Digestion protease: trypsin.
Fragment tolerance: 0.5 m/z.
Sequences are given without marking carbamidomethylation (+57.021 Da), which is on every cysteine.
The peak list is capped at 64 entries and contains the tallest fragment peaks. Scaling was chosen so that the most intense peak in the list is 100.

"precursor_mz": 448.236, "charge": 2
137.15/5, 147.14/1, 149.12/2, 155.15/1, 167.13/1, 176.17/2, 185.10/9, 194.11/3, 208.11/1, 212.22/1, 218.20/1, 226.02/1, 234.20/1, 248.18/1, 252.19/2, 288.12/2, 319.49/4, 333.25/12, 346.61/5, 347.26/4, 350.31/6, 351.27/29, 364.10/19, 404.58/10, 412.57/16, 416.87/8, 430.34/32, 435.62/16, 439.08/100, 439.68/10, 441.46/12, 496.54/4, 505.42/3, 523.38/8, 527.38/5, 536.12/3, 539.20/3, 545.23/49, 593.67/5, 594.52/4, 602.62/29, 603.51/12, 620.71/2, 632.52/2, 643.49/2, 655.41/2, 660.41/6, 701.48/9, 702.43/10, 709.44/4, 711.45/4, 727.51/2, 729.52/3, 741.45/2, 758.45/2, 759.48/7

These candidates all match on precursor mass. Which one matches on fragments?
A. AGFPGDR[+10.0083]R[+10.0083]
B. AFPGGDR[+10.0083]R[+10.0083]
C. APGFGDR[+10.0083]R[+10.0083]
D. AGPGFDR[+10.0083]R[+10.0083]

C fits best. b and y ions matched to peaks: 8 for A, 7 for B, 10 for C and 7 for D.

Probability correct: 0.99
Explained peaks:
- prec-H2O^2+, 439.08
- b6, 545.23
- b5, 430.34
- y2, 351.27
- y6^2+, 364.10
- y2-H2O, 333.25
- y1, 185.10
- y4, 523.38
- b6-H2O, 527.38
- b7, 711.45
- y6-H2O, 709.44
- y4-H2O, 505.42